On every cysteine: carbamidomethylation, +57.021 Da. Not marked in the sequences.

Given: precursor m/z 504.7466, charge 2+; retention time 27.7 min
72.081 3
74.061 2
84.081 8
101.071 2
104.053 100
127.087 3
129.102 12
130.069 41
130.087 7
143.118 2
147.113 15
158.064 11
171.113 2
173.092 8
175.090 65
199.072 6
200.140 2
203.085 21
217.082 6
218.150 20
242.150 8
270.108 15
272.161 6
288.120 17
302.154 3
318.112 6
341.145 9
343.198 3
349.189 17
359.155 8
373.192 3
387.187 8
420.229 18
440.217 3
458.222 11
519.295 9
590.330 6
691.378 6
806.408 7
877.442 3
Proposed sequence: MADTAVAMAK
Certainty: secure
Molecular formula: C41H73N11O14S2 | Monoisotopic mass: 1007.4780 Da | Backbone bonds with an ion: 9 of 9 | Neutral mass: 1007.479 Da | Order not fixed by the main ion series: none
Matched peaks:
m/z 147.113: y1 +K
m/z 218.150: y2 +A
m/z 349.189: y3 +M
m/z 420.229: y4 +A
m/z 519.295: y5 +V
m/z 590.330: y6 +A
m/z 691.378: y7 +T
m/z 806.408: y8 +D
m/z 877.442: y9 +A
m/z 203.085: b2 +MA
m/z 318.112: b3 +D
m/z 129.102: y1-H2O
m/z 130.087: y1-NH3
m/z 200.140: y2-H2O
m/z 175.090: a2
m/z 143.118: int. AV-CO
m/z 171.113: int. AV
m/z 173.092: int. TA
m/z 199.072: int. DT-H2O
m/z 217.082: int. DT
m/z 242.150: int. AVA
m/z 270.108: int. ADT-H2O
m/z 272.161: int. TAV
m/z 288.120: int. ADT
m/z 302.154: int. VAM
m/z 343.198: int. TAVA
m/z 359.155: int. ADTA
m/z 373.192: int. AVAM
m/z 387.187: int. DTAV
m/z 72.081: immonium V
m/z 74.061: immonium T
m/z 84.081: immonium K-NH3
m/z 104.053: immonium M

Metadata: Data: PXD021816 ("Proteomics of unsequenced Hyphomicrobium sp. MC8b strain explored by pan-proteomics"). Organism(s): Hyphomicrobium sp. MC8b. Sample details: strain: MC8b; material: cells; medium: mineral minimal medium; time: exponential phase; genome: PRJEB40967. enzyme=trypsin. Data acquired on Q Exactive HF.